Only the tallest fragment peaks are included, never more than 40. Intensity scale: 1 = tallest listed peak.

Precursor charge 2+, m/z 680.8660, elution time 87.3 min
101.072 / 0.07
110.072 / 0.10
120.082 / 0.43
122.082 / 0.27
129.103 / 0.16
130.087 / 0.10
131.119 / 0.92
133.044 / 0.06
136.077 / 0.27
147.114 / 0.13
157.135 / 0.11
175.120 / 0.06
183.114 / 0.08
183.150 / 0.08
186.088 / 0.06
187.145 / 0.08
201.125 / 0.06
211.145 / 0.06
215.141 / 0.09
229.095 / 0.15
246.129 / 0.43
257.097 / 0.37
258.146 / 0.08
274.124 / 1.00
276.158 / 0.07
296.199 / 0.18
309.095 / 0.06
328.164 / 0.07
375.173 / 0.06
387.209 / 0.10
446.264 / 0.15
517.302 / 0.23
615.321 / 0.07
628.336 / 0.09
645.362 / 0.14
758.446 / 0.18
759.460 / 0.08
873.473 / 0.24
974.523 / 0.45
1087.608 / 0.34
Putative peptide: LC(+57.02)LTDIQAGLEK
Estimated probability: 99%
PTMs: carbamidomethylation on C2; Theoretical neutral mass: 1359.7068 Da; Explained intensity: 56%; Cleavages seen: 9 of 11; Protein: Putative salivary protein (8037993, Q4PN05); Location: 123-134; Taxon: Ixodes scapularis; Precursor neutral mass: 1359.717 Da
What each peak is: [(274.12, "b2"), (974.52, "y9"), (246.13, "a2"), (1087.61, "y10"), (873.47, "y8"), (517.30, "y5"), (758.45, "y7"), (129.10, "y1-H2O"), (446.26, "y4"), (645.36, "y6"), (147.11, "y1"), (130.09, "y1-NH3"), (387.21, "b3"), (215.14, "internal LT"), (628.34, "y6-NH3"), (258.15, "y2-H2O"), (187.15, "internal LT-CO"), (615.32, "y11-H2O++"), (101.07, "imm(Q)"), (276.16, "y2"), (133.04, "imm(C(cam))"), (375.17, "internal C(+57.02)LT")]

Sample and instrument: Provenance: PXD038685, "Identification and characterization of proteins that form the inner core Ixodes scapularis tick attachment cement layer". The study covers Ixodes scapularis and Oryctolagus cuniculus. Sample conditions: extract: urea protein extract, trypsin digest. The enzyme used for digestion was trypsin. The instrument was Q Exactive HF.